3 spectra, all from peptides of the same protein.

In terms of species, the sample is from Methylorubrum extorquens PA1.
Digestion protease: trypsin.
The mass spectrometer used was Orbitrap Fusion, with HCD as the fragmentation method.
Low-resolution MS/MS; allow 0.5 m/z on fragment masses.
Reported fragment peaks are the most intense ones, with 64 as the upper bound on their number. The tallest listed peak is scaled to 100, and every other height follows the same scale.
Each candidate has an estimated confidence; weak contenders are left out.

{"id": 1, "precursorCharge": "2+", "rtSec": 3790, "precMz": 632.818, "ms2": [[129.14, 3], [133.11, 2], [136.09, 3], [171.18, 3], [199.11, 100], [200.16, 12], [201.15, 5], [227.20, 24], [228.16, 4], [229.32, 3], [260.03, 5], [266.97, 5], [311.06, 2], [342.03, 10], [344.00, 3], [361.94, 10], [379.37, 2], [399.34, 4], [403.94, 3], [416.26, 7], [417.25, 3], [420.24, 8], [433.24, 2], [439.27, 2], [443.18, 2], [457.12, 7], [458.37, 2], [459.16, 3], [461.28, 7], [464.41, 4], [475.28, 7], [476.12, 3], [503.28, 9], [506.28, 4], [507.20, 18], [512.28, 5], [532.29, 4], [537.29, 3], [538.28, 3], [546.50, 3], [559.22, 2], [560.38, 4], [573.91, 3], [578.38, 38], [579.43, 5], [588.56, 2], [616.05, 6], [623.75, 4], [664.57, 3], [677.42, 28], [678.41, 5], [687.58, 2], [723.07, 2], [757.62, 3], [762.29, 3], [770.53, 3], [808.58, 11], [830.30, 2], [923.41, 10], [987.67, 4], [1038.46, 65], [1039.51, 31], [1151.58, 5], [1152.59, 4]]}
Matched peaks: a2 (199.11), y9 (1038.46), y5 (578.38), y9 isotope (1039.51), y6 (677.42), b2 (227.20), y4 (507.20), y7 (808.58), b3 (342.03), y8 (923.41), y3 (420.24), y10 (1151.58), y5 isotope (579.43), y6 isotope (678.41), y10 isotope (1152.59), y1-H2O (129.14), b4-H2O (439.27)
Top hit: LIDDMVASC[+57.0215]LK 99%

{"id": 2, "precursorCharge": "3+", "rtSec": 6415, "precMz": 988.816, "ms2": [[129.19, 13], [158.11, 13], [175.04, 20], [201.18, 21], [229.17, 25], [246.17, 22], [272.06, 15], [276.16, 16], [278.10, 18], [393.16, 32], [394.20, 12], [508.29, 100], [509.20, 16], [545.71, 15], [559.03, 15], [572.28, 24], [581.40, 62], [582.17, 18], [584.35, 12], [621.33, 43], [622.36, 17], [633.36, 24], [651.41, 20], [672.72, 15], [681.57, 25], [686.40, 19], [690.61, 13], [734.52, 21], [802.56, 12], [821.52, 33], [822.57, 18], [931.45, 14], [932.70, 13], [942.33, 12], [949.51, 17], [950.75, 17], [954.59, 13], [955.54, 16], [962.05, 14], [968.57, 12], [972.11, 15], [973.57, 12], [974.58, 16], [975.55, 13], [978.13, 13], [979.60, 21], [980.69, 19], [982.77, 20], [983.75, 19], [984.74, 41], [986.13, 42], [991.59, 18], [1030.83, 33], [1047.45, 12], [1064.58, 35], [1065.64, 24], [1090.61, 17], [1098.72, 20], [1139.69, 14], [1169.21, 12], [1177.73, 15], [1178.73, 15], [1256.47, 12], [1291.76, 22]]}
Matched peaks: y4 (508.29), b11^2 (581.40), y5 (621.33), y9 (1064.58), y7 (821.52), y3 (393.16), b13-H2O^2 (681.57), b2 (229.17), y9 isotope (1065.64), b5-H2O (633.36), y2 (246.17), y11 (1291.76), y6 (734.52), a2 (201.18), y1 (175.04), b5 (651.41), b9 (991.59), y7 isotope (822.57), y8 (949.51), b10 (1090.61), y5 isotope (622.36), y4 isotope (509.20), y10 (1177.73), b13^2 (690.61), y1-NH3 (158.11), b9-H2O (973.57)
Top hit: EVFKFPDAGVAMSMYNLDQSIIDFAR 99%

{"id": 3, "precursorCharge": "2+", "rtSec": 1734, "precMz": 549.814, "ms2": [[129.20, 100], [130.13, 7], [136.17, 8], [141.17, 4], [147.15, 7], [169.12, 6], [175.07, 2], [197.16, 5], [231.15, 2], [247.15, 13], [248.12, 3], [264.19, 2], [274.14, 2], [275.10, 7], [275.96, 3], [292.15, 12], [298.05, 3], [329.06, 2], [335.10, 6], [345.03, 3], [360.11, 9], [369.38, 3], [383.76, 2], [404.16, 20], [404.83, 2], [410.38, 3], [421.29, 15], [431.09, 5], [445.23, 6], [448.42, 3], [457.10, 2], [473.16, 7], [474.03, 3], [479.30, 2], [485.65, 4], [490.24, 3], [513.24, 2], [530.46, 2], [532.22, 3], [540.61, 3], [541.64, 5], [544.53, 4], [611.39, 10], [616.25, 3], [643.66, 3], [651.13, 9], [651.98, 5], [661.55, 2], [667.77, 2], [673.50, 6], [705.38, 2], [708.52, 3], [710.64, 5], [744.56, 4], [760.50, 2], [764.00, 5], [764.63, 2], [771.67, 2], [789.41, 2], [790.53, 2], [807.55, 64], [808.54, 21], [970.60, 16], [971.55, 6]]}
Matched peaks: y1-H2O (129.20), y7 (807.55), y7 isotope (808.54), y7^2 (404.16), y8 (970.60), b2 (292.15), y5 (611.39), b5 (651.13), Imm-Y (136.17), y1 (147.15), b2-NH3 (275.10), y8 isotope (971.55), y3 (335.10), b5 isotope (651.98), y4 (448.42), b2-H2O (274.14), y2-NH3 (231.15), y7-H2O (789.41), a2 (264.19)
Top hit: KYPVYLSTK 99%

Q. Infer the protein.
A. Isocitrate dehydrogenase [NADP] (icd, A0A1S1P833).

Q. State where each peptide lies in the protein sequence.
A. EVFKFPDAGVAMSMYNLDQSIIDFAR (167-192), KYPVYLSTK (202-210), LIDDMVASCLK (248-258).

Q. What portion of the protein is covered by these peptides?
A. 46 of the 404 residues, or 11%.